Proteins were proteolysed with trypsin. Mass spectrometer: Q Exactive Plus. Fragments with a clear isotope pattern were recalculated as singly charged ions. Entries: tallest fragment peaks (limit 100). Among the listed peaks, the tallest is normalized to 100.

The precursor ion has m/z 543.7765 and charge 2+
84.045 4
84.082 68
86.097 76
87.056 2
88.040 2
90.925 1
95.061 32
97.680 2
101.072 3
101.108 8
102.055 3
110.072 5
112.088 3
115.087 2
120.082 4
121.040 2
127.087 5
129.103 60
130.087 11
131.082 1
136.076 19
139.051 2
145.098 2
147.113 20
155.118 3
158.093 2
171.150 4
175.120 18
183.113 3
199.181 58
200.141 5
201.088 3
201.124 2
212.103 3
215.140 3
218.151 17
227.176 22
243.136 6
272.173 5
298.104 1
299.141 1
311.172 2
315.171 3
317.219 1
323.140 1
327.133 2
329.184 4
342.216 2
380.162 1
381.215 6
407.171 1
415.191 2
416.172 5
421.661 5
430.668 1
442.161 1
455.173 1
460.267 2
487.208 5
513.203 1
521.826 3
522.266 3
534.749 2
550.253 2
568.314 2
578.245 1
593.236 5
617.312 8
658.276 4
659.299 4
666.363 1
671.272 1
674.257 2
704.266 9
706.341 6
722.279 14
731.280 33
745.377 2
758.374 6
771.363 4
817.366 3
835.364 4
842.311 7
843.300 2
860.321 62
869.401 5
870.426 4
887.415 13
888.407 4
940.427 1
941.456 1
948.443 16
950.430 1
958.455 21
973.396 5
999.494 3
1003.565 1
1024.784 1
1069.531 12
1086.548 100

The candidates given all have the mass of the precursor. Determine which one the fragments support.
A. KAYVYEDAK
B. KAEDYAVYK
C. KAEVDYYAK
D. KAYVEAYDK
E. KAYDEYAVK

C, that is, KAEVDYYAK.

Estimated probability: 0.99
Annotated peaks: {"84.05": "imm. E-H2O", "84.08": "imm. K-NH3", "88.04": "imm. D", "101.11": "a1", "102.06": "imm. E", "129.10": "y1-H2O", "130.09": "y1-NH3", "136.08": "imm. Y", "147.11": "y1", "183.11": "b2-NH3", "200.14": "b2", "201.12": "y2-NH3", "218.15": "y2", "311.17": "b3-H2O", "329.18": "b3", "381.22": "y3", "659.30": "y5", "706.34": "b6", "758.37": "y6", "869.40": "b7", "887.42": "y7", "958.46": "y8", "1086.55": "prec"}